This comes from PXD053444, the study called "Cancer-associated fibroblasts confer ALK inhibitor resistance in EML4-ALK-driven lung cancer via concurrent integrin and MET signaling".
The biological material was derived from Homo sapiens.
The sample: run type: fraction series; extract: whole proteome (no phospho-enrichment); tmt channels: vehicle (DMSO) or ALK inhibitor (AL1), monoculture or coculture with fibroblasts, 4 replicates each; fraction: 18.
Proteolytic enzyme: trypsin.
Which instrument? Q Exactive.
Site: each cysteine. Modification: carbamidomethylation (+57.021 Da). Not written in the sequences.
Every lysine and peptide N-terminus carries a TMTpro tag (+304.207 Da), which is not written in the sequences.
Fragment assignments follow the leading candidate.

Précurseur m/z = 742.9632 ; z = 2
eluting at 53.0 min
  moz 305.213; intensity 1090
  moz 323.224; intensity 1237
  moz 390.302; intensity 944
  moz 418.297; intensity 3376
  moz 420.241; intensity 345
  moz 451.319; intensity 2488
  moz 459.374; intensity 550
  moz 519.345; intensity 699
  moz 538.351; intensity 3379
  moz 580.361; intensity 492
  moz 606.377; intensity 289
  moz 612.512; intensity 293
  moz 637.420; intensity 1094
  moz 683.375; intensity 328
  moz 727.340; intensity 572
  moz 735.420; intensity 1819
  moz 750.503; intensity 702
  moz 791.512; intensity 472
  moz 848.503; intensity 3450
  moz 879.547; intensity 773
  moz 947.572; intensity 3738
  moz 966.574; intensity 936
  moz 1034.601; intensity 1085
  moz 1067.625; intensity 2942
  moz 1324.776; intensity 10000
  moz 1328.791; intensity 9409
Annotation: 451.319 y1; 538.351 y2; 637.420 y3; 750.503 y4; 879.547 y5; 966.574 y6; 1067.625 y7; 418.297 b1; 519.345 b2; 606.377 b3; 735.420 b4; 848.503 b5; 947.572 b6; 1034.601 b7; 390.302 a1; 305.213 cleaved tag
Call: ITSELVSK
Assignment confidence: confident
Competing matches: none
PTMs: only the fixed ones; Calculated mass: 1483.9107 Da; Intensity explained: 55%; Bond coverage: 7 of 7; Source protein: Cytoskeleton-associated protein 5 (CKAP5, Q14008); Protein positions: 861-868; Taxon: Homo sapiens; Precursor neutral mass: 1483.912 Da